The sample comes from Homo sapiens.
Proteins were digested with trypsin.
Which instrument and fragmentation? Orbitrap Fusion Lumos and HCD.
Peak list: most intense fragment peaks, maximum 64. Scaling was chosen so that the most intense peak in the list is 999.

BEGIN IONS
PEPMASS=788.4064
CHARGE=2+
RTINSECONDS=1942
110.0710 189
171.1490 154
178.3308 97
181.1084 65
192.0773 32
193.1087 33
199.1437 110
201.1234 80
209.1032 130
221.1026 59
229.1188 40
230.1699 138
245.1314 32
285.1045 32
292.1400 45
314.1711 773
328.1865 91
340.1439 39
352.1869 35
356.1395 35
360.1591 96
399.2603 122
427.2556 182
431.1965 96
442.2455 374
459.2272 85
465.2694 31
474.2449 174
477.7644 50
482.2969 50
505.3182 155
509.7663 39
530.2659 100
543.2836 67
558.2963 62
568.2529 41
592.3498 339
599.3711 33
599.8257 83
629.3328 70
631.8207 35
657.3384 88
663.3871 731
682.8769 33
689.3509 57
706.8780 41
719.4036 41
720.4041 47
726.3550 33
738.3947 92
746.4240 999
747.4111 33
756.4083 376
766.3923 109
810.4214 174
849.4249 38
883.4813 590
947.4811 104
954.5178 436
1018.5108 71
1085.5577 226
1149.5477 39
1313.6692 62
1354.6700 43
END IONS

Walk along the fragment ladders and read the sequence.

With m/z 788.4064 and charge 2+, the precursor has a neutral mass of 1574.798 Da.

y series, C-terminal end first, starting from the mass of water plus a proton (19.018):
y2 505.3182: +486.3004 = a gap that may be E + K(+229.16) (this step gives no order)
y3 592.3498: +87.0316 = S
y4 663.3871: +71.0373 = A
y5 810.4214: +147.0343 = M(+15.99)
y6 947.4811: +137.0597 = H
y7 1018.5108: +71.0297 = A
Last y ion to whole peptide (MH+): 557.29 = a gap of unknown composition

b ladder, starting at 1.007 for a proton, read from the N-terminus:
b2 199.1437: +198.1364 = a mass that would fit V + V
b3 314.1711: +115.0274 = D
b4 427.2556: +113.0845 = L/I
b5 558.2963: +131.0407 = M
b6 629.3328: +71.0365 = A
b7 766.3923: +137.0595 = H

From these steps alone: {198.1364}DLMAHM[Oxidation]AS{486.3004}. L = Leu or Ile.

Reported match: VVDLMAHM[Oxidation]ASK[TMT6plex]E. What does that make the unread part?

VV accounts for the 198.1364 gap (calc. 198.137).
K[TMT6plex]E accounts for the 486.3004 gap (calc. 486.300).
Whole peptide: calculated 1574.800 Da, measured 1574.798.

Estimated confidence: very high, 99%
Matched peaks: 110.0710: H immonium; 171.1490: a2; 199.1437: b2; 230.1699: intact tag; 314.1711: b3; 328.1865: int. VDL; 340.1439: int. MAH; 356.1395: int. AHM[Oxidation]; 360.1591: int. DLM; 399.2603: a4; 427.2556: b4; 431.1965: int. DLMA; 442.2455: y6-CH4SO++; 459.2272: int. VDLM; 474.2449: y6++; 477.7644: y7-CH4SO++; 505.3182: y2; 509.7663: y7++; 558.2963: b5; 592.3498: y3; 599.8257: y9-CH4SO++; 629.3328: b6; 631.8207: y9++; 663.3871: y4; 738.3947: a7; 746.4240: y5-CH4SO; 756.4083: prec-CH4SO++; 766.3923: b7; 810.4214: y5; 849.4249: b8-CH4SO; 883.4813: y6-CH4SO; 947.4811: y6; 954.5178: y7-CH4SO; 1018.5108: y7; 1085.5577: y8-CH4SO; 1313.6692: y10-CH4SO